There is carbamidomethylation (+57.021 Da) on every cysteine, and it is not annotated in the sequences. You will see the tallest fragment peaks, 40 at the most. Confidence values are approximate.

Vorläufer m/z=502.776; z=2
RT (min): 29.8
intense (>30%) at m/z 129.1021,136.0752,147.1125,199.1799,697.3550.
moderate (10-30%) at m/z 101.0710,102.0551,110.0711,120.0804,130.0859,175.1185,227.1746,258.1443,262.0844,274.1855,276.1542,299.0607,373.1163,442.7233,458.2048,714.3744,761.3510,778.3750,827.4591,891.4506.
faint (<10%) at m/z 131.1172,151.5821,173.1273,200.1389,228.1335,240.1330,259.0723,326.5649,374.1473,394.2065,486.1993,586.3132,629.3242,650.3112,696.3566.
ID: ILQM(+15.99)NIEK (99%)
Modified residues: oxidation on M4
Theoretical neutral mass: 1003.5372 Da
Bonds covered: 5 of 7
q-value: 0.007
Precursor neutral mass: 1003.537 Da
Stretches of unproven order: M4-I6
Fragment matches:
m/z 101.0710: imm Q
m/z 102.0551: imm E
m/z 129.1021: y_1-18
m/z 130.0859: y_1-17
m/z 147.1125: y_1
m/z 199.1799: a_2
m/z 227.1746: b_2
m/z 258.1443: y_2-18
m/z 276.1542: y_2
m/z 586.3132: y_5-64
m/z 650.3112: y_5
m/z 714.3744: y_6-64
m/z 761.3510: y_6-17
m/z 778.3750: y_6
m/z 827.4591: y_7-64
m/z 891.4506: y_7

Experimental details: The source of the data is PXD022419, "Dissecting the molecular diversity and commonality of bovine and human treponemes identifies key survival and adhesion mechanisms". Recorded for this sample: material: cell pellet. Proteins were proteolysed with trypsin. The instrument in this experiment was Q Exactive.